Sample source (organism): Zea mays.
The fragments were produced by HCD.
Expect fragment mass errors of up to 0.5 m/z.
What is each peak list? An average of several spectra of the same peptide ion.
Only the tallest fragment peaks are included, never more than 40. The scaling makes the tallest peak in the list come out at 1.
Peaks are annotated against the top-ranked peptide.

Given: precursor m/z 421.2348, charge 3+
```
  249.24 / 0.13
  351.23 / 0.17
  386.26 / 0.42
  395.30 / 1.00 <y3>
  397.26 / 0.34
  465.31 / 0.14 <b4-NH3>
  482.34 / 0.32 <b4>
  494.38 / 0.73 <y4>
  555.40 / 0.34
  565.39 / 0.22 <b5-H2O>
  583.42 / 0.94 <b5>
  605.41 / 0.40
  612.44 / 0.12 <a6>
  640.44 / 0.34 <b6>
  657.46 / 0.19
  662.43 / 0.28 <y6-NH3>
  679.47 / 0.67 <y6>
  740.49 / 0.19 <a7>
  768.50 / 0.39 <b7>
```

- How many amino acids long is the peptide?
  The peptide is 11 residues long.

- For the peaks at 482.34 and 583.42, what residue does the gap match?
  A gap of 101.08 fits threonine (T), residue mass 101.05.

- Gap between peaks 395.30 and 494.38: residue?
  Spacing 99.08 -> valine (V), residue mass 99.07.

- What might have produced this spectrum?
  LRDPTGQVTFK
Probability correct: 99%
Competing matches: -

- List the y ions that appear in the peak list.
  y3, y4 and y6.

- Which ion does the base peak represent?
  m/z 395.30 corresponds to y3, i.e. the last 3 residues (TFK), charge 1+.

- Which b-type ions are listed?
  b4, b5, b6 and b7.

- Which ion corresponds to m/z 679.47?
  The m/z 679.47 peak is y6, meaning the last 6 residues (GQVTFK), charge 1+.